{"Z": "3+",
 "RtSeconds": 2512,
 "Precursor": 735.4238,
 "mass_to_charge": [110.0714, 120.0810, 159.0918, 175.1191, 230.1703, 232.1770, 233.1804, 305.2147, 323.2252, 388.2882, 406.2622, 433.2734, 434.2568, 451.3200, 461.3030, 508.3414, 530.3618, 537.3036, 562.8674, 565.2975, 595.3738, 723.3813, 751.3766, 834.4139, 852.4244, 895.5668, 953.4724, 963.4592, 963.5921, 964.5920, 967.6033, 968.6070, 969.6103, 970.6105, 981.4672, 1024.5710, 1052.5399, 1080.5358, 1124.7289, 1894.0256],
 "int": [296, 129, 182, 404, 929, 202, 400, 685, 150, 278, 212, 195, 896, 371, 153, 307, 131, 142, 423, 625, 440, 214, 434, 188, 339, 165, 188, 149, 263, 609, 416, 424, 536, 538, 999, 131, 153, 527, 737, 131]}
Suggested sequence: [+304.2071]-EMWTEVPK[+304.2071]SGK[+304.2071] (0.99)
Formula: C81[13C]21H165N17[15N]6O27S
Theoretical neutral mass: 2203.2493 Da
Protein: Small nuclear ribonucleoprotein Sm D2 (SNRPD2, P62316)
Location: 72-82
Species: Homo sapiens
Order not fixed by the main ion series: P7-K8
Identified fragments:
- y1, 451.3200
- y2, 508.3414
- y3, 595.3738
- y5, 1124.7289
- y5^2+, 562.8674
- b1, 434.2568
- b2, 565.2975
- b3, 751.3766
- b4, 852.4244
- b5, 981.4672
- b6, 1080.5358
- b4-18, 834.4139
- b5-18, 963.4592
- a1, 406.2622
- a2, 537.3036
- a3, 723.3813
- a5, 953.4724
- a6, 1052.5399
- internal PK[+304.2071], 530.3618
- imm W, 159.0918
- tag ion, 305.2147

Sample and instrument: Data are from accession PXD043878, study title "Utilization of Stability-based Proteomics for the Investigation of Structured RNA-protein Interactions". Species sampled: Homo sapiens. Proteolysis: trypsin. Spectra were recorded on Orbitrap Exploris 480 using HCD fragmentation.